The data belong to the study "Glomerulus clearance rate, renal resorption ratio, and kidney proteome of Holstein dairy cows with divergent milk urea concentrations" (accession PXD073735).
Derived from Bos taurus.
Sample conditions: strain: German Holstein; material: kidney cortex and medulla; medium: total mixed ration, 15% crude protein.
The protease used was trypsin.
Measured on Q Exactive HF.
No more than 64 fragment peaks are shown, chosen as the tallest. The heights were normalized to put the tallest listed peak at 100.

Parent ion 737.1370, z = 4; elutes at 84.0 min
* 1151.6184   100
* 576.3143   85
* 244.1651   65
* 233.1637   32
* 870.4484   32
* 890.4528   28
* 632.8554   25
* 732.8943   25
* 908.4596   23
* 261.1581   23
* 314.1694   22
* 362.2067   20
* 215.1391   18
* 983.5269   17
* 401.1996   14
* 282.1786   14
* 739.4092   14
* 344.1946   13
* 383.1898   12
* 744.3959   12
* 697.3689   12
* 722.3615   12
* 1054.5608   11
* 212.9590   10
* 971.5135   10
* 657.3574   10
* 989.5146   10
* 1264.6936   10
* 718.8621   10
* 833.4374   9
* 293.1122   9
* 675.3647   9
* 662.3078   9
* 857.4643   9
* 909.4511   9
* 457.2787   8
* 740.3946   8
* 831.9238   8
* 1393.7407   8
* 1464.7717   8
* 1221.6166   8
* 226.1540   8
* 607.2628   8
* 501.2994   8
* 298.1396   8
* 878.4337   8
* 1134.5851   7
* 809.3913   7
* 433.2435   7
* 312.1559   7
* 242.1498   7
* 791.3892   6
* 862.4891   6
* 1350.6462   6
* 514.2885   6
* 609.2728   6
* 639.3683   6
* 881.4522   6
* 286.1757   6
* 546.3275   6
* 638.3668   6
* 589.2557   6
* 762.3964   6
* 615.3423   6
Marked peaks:
  215.1391 int(TL)
  226.1540 y2-H2O
  233.1637 a2
  242.1498 y5-H2O++
  244.1651 y2
  261.1581 b2
  282.1786 int(LPA)
  286.1757 int(TLA)
  293.1122 int(YE)
  314.1694 int(LAE)
  344.1946 b3-H2O
  362.2067 b3
  401.1996 int(LAES)
  433.2435 int(FTLA)
  457.2787 b4-H2O
  501.2994 y5
  546.3275 b5
  576.3143 y11++
  632.8554 y12++
  638.3668 y6
  657.3574 b6-H2O
  675.3647 b6
  697.3689 y13++
  732.8943 y14++
  739.4092 y7
  744.3959 b7-H2O
  762.3964 b7
  857.4643 b8-H2O
  870.4484 y8
  971.5135 b10-H2O
  983.5269 y9
  989.5146 b10
  1054.5608 y10
  1134.5851 b11-H2O
  1151.6184 y11
  1264.6936 y12
  1350.6462 b13-H2O
  1393.7407 y13
  1464.7717 y14
Top hit: LFTLAESLGGYESLAELPAIMTHASVPK [99%]
Precursor mass error: -2.3 ppm | Observed mass: 2944.519 Da | Order not shown by the fragments: L1-F2, L4-A5, L8-G10, Y11-L14, A24-V26, P27-K28